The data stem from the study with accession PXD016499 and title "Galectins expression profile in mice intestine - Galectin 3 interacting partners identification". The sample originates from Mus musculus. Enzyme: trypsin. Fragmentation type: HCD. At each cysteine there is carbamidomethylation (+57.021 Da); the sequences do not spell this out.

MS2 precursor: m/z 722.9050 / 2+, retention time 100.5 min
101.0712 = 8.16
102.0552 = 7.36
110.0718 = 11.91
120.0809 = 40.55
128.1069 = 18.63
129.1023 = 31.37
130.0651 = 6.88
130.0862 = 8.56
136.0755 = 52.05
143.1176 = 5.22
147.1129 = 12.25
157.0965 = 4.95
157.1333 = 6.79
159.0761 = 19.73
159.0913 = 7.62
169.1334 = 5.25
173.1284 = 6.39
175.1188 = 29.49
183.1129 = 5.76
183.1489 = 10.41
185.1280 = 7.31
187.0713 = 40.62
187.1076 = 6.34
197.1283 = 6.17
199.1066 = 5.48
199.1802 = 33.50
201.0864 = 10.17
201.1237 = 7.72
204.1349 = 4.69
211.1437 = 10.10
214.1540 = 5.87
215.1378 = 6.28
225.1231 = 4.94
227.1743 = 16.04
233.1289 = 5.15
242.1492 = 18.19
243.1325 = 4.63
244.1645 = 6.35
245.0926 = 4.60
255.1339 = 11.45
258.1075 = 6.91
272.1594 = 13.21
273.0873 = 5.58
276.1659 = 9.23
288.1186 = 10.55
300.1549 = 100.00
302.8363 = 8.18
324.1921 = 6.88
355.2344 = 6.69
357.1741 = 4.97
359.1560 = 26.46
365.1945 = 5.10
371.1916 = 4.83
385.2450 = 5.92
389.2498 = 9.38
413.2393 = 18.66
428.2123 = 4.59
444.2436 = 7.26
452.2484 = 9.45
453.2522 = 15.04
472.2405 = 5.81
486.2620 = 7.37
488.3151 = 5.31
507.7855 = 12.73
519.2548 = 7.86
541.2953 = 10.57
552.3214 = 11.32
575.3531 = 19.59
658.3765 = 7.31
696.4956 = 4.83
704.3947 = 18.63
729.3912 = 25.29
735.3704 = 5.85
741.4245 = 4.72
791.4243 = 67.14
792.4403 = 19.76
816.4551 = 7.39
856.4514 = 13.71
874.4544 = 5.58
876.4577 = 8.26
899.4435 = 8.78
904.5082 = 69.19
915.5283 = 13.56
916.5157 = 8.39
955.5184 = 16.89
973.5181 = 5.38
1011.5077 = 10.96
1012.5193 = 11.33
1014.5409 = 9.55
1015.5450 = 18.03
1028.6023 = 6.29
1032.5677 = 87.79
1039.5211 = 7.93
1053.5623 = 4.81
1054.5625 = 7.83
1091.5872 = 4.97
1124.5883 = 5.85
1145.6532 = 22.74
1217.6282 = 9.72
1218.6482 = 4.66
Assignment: DALIQLSESVLTR, 99%
Molecular formula: C62H109N17O22; Monoisotopic mass: 1443.7933 Da; Precursor mass error: +1.5 ppm; Bonds covered: 11 of 12; Source protein: All trans-polyprenyl-diphosphate synthase PDSS1 (Pdss1, Q33DR2); Neutral mass: 1443.795 Da; Order not shown by the fragments: D1-A2
Assigned peaks:
300.1549,b3
1032.5677,y9
904.5082,y8
791.4243,y7
187.0713,b2
199.1802,int LI-CO
175.1188,y1
1145.6532,y10
159.0761,a2
575.3531,y5
413.2393,b4
704.3947,y6
242.1492,int IQ
1015.5450,y9-NH3
227.1743,int LI
272.1594,a3
507.7855,y9-H2O 2+
541.2953,b5
389.2498,y3
276.1659,y2
101.0712,imm(Q)
1039.5211,b10-NH3
201.1237,int LS
102.0552,imm(E)
185.1280,int AL
444.2436,y8-NH3 2+
157.1333,int AL-CO
355.2344,int LIQ
173.1284,int LS-CO
187.1076,int SV
215.1378,int LT
197.1283,int LT-H2O
385.2450,a4
214.1540,int IQ-CO
183.1129,int LS-H2O
488.3151,y4